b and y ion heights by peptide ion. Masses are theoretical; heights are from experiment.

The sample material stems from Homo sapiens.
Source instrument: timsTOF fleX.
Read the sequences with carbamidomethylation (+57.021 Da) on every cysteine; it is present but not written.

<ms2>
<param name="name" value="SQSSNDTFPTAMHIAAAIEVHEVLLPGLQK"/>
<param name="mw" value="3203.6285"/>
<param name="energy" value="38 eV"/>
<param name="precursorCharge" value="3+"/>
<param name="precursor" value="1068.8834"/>
<mz_values>504.205 542.330 619.232 655.414 720.279 768.498 867.348 901.033 1070.601 1275.618 1351.223</mz_values>
<intensity_values>34 39 39 46 31 7 38 100 26 37 39</intensity_values>
<ion>"b5" "y5" "b6" "y6" "b7" "y7" "b8" "y17^2" "y20^2" "b24^2" "y25^2"</ion>
</ms2>

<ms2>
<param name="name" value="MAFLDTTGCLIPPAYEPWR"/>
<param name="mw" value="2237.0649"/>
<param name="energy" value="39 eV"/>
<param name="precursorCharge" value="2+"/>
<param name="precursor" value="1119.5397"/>
<mz_values>458.251 679.312 918.447 997.412 1015.500 1110.496 1128.584 1223.580 1417.685</mz_values>
<intensity_values>69 62 72 29 100 26 12 29 12</intensity_values>
<ion>"y3" "b6" "y7" "b9" "y8" "b10" "y9" "b11" "b13"</ion>
</ms2>

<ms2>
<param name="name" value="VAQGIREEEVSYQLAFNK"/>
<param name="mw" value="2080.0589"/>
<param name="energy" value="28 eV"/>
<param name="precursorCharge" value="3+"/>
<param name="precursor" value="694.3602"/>
<mz_values>299.171 408.224 479.261 506.757 535.287 556.291 592.345 599.807 599.809 625.378 681.338 720.404 745.368 754.421 801.910 837.428 883.463 883.467 891.955 910.963 955.984 970.499 991.503 1012.506 1069.568 1111.574 1198.606 1198.610</mz_values>
<intensity_values>44 67 51 58 48 58 50 65 74 31 73 29 58 26 52 41 29 22 69 27 100 62 56 61 30 46 37 14</intensity_values>
<ion>"b3" "y3" "y4" "b9^2" "y9^2" "b10^2" "y5" "b11^2" "y10^2" "b6" "b12^2" "y6" "b13^2" "b7" "b14^2" "b15^2" "b8" "y7" "y15^2" "b16^2" "y16^2" "y8" "y17^2" "b9" "y9" "b10" "b11" "y10"</ion>
</ms2>

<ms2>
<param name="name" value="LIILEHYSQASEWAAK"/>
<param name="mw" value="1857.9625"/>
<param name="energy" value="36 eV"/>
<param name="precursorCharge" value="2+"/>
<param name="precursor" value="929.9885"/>
<mz_values>475.266 691.341 719.445 762.378 882.508 977.469 1384.711</mz_values>
<intensity_values>58 58 11 100 31 52 13</intensity_values>
<ion>"y4" "y6" "b6" "y7" "b7" "y9" "b12"</ion>
</ms2>

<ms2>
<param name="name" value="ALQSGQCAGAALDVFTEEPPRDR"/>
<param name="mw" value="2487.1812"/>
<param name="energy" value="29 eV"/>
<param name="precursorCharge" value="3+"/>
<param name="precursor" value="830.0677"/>
<mz_values>313.187 400.219 457.241 585.299 623.315 745.330 816.367 836.918 872.437 873.388 952.452 1016.481 1044.992 1088.508 1152.537 1243.574</mz_values>
<intensity_values>52 60 78 52 53 65 46 65 75 49 50 78 50 100 62 49</intensity_values>
<ion>"b3" "b4" "b5" "b6" "y10^2" "b7" "b8" "y15^2" "y16^2" "b9" "y17^2" "y18^2" "y19^2" "y20^2" "y21^2" "b13"</ion>
</ms2>

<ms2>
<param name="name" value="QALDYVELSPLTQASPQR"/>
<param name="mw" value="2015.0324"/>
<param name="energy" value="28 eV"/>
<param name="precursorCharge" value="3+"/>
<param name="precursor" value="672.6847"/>
<mz_values>400.230 487.262 499.275 542.791 558.299 686.358 690.346 787.406 819.388 900.490 932.472 997.543 1019.504 1084.575 1229.641</mz_values>
<intensity_values>44 72 100 81 61 57 32 61 46 56 9 28 33 41 16</intensity_values>
<ion>"y3" "y4" "y9^2" "y10^2" "y5" "y6" "b6" "y7" "b7" "y8" "b8" "y9" "b9" "y10" "b11"</ion>
</ms2>

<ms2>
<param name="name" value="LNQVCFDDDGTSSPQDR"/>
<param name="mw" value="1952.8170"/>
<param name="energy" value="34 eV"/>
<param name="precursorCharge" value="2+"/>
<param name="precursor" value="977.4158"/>
<mz_values>356.193 455.261 515.257 602.289 615.292 847.390 1339.540 1499.570</mz_values>
<intensity_values>41 98 53 67 100 60 80 48</intensity_values>
<ion>"b3" "b4" "y4" "y5" "b5" "y8" "y12" "y13"</ion>
</ms2>

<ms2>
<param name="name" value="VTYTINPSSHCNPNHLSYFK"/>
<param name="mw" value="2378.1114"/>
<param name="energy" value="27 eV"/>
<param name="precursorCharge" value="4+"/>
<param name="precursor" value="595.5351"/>
<mz_values>329.184 465.234 544.277 578.318 640.298 657.361 692.361 708.828 752.344 794.420 795.860 844.386 901.407 957.949 963.478 1005.515 1008.473 1090.005</mz_values>
<intensity_values>41 25 41 75 56 5 58 100 64 24 46 30 81 27 17 40 40 12</intensity_values>
<ion>"y5^2" "b4" "y4" "b5" "y10^2" "y5" "b6" "y11^2" "y12^2" "y6" "y13^2" "y14^2" "y15^2" "y16^2" "b9" "y8" "y17^2" "y18^2"</ion>
</ms2>